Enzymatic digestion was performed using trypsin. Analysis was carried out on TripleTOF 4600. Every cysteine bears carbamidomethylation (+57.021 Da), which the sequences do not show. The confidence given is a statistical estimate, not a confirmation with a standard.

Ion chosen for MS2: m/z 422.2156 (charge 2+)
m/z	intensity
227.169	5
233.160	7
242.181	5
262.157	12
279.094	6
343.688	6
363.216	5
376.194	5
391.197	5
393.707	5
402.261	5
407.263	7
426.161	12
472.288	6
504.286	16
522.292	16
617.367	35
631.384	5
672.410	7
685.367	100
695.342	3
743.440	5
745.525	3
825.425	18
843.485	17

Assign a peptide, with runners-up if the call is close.
GTYDFLK 0.98

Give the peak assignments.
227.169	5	unassigned
233.160	7	unassigned
242.181	5	unassigned
262.157	12	unassigned
279.094	6	unassigned
343.688	6	unassigned
363.216	5	unassigned
376.194	5	unassigned
391.197	5	unassigned
393.707	5	y6++
402.261	5	unassigned
407.263	7	y3+
426.161	12	unassigned
472.288	6	unassigned
504.286	16	y4-H2O+
522.292	16	y4+
617.367	35	unassigned
631.384	5	unassigned
672.410	7	unassigned
685.367	100	y5+
695.342	3	unassigned
743.440	5	unassigned
745.525	3	unassigned
825.425	18	unassigned
843.485	17	unassigned

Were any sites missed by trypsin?
The peptide contains none.